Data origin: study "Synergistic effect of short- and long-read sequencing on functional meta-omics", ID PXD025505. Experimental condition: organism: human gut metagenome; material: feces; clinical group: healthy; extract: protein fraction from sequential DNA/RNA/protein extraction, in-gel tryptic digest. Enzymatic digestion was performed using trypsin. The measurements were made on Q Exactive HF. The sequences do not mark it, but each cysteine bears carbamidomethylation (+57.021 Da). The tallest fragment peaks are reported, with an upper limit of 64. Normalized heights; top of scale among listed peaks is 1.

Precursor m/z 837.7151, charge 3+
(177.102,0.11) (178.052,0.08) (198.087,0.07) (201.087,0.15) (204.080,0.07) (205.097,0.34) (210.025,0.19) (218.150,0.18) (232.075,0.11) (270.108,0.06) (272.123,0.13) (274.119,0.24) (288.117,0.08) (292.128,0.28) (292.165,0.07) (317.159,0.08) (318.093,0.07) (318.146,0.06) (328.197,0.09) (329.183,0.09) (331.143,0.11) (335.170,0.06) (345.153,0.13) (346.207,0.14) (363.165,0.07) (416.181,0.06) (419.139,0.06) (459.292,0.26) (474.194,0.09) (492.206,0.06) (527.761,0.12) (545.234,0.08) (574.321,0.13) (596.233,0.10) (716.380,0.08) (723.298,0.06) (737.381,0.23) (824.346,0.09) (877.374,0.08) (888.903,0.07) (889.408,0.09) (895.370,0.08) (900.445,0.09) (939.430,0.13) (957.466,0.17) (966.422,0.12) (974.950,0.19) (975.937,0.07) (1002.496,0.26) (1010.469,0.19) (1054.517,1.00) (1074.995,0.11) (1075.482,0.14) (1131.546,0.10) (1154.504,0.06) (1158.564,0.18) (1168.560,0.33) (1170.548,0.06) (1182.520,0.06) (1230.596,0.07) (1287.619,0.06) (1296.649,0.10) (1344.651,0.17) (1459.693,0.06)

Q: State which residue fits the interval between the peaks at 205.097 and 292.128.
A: The spacing comes out at 87.031. That corresponds to serine (S), residue mass 87.032.

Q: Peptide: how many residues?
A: A total of 23 residues.

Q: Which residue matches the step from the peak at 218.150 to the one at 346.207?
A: Gap of 128.057 observed, consistent with residue mass 128.059 for glutamine (Q).

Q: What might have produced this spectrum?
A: FGSAEAATSDDYKNPGYYDIQAK (almost certain)

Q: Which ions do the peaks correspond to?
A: 218.150 (y2), 346.207 (y3), 459.292 (y4), 574.321 (y5), 737.381 (y6), 900.445 (y7), 957.466 (y8), 1054.517 (y9), 527.761 (y9^2+), 1168.560 (y10), 1296.649 (y11), 888.903 (y15^2+), 939.430 (y16^2+), 974.950 (y17^2+), 1010.469 (y18^2+), 1074.995 (y19^2+), 1182.520 (y22^2+), 205.097 (b2), 292.128 (b3), 363.165 (b4), 492.206 (b5), 328.197 (y3-H2O), 329.183 (y3-NH3), 966.422 (y17-NH3^2+), 274.119 (b3-H2O), 345.153 (b4-H2O), 474.194 (b5-H2O), 545.234 (b6-H2O), 177.102 (a2), 335.170 (a4), 201.087 (int AE), 270.108 (int SAE-H2O), 272.123 (int AEA), 288.117 (int SAE), 292.165 (int YK), 318.093 (int SDD), 318.146 (int PGY), 419.139 (int TSDD), 596.233 (int PGYYD), 889.408 (y15^2+ 13C)

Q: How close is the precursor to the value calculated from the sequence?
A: The theoretical m/z is 837.7152, which gives an error of -0.1 ppm.